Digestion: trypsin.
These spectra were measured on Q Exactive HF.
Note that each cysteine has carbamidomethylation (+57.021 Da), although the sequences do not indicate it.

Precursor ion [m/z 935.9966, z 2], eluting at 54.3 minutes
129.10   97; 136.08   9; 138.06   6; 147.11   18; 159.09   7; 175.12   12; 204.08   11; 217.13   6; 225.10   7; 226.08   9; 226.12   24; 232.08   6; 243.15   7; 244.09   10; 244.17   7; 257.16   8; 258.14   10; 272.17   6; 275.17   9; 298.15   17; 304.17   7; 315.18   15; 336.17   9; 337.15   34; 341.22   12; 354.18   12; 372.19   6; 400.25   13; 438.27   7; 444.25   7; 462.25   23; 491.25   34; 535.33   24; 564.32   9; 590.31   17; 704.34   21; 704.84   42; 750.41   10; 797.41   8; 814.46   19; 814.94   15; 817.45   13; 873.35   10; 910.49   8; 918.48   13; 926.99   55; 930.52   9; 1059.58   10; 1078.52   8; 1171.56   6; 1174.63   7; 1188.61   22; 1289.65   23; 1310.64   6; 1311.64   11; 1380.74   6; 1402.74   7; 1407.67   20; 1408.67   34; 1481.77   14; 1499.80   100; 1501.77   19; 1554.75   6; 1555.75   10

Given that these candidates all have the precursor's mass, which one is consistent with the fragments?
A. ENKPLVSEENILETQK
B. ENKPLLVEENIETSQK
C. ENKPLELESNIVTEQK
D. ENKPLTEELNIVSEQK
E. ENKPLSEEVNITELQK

Best fit: D
Ion matches (b and y): 9 for A, 9 for B, 10 for C, 16 for D and 9 for E.

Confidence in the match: highly likely, 90%
Marked peaks:
| m/z | ion |
|---|---|
| 1499.80 | y13 |
| 129.10 | y1-H2O |
| 926.99 | precursor-H2O^2 |
| 491.25 | y4 |
| 1289.65 | y11 |
| 1188.61 | y10 |
| 814.46 | y14^2 |
| 147.11 | y1 |
| 590.31 | y5 |
| 1481.77 | y13-H2O |
| 817.45 | y7 |
| 354.18 | b3-H2O |
| 341.22 | int LNI |
| 750.41 | y13^2 |
| 258.14 | y2-NH3 |
| 1059.58 | y9 |
| 244.09 | b2 |
| 564.32 | b5-H2O |
| 226.08 | b2-H2O |
| 275.17 | y2 |
| 930.52 | y8 |
| 257.16 | y2-H2O |
| 1402.74 | y12 |
| 243.15 | int NK |
| 372.19 | b3 |
| 1380.74 | b12 |
| 1171.56 | y10-NH3 |